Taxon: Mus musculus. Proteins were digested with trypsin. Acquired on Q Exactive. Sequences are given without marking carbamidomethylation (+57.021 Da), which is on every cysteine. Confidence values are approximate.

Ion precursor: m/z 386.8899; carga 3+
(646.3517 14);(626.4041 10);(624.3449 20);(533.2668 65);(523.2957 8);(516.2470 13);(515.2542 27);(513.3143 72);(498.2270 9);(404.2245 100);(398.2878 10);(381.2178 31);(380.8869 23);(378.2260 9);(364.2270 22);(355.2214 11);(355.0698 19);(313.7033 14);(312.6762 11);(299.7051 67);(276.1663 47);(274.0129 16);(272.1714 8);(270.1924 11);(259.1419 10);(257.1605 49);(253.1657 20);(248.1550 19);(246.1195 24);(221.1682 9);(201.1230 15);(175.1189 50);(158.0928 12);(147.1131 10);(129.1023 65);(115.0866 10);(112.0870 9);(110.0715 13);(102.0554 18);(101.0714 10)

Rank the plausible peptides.
  LRKDLEQTR (99%)

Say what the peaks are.
175.1189: y1; 276.1663: y2; 404.2245: y3; 533.2668: y4; 646.3517: y5; 523.2957: y8^2+; 270.1924: b2; 398.2878: b3; 513.3143: b4; 257.1605: b4^2+; 626.4041: b5; 313.7033: b5^2+; 378.2260: b6^2+; 158.0928: y1-NH3; 259.1419: y2-NH3; 515.2542: y4-H2O; 253.1657: b2-NH3; 248.1550: b4-H2O^2+; 380.8869: parent-H2O^3+; 381.2178: parent-NH3^3+; 101.0714: Q immonium; 102.0554: E immonium; 112.0870: R-NH3 immonium

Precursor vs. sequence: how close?
Computed m/z 386.8912, giving -3.3 ppm error.